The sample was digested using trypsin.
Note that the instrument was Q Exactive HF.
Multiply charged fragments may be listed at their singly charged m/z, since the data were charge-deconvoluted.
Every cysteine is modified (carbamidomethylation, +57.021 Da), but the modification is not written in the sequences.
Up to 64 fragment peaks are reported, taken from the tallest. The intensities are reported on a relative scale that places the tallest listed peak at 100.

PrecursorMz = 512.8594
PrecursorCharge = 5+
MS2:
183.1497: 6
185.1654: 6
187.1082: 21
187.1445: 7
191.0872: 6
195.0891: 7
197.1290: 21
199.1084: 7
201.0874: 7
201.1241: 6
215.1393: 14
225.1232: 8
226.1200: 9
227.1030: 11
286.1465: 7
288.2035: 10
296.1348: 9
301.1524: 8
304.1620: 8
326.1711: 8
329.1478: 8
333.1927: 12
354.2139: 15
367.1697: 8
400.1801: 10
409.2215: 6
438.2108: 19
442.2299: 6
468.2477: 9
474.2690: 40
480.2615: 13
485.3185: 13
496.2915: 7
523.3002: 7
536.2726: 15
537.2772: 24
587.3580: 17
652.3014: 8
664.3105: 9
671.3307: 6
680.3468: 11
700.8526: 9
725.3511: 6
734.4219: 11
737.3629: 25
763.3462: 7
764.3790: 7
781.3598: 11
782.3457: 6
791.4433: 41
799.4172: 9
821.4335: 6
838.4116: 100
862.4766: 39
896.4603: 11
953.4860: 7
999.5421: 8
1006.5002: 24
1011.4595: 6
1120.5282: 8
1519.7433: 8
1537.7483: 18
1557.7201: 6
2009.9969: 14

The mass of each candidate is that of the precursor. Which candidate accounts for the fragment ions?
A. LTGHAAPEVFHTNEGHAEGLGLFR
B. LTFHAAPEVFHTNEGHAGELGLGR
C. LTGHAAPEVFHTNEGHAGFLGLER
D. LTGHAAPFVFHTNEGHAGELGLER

Option C, LTGHAAPEVFHTNEGHAGFLGLER. Matched fragment ions of the b and y series: 10 for A, 1 for B, 13 for C and 8 for D.

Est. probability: 99%
What each peak is:
mz,ion
304.1620,y2
474.2690,y4
587.3580,y5
734.4219,y6
791.4433,y7
862.4766,y8
999.5421,y9
700.8526,y13++
1537.7483,y14
2009.9969,y18
215.1393,b2
409.2215,b4
480.2615,b5
1519.7433,y14-H2O
197.1290,b2-H2O
187.1445,a2
296.1348,internal-TGH
326.1711,internal-PEV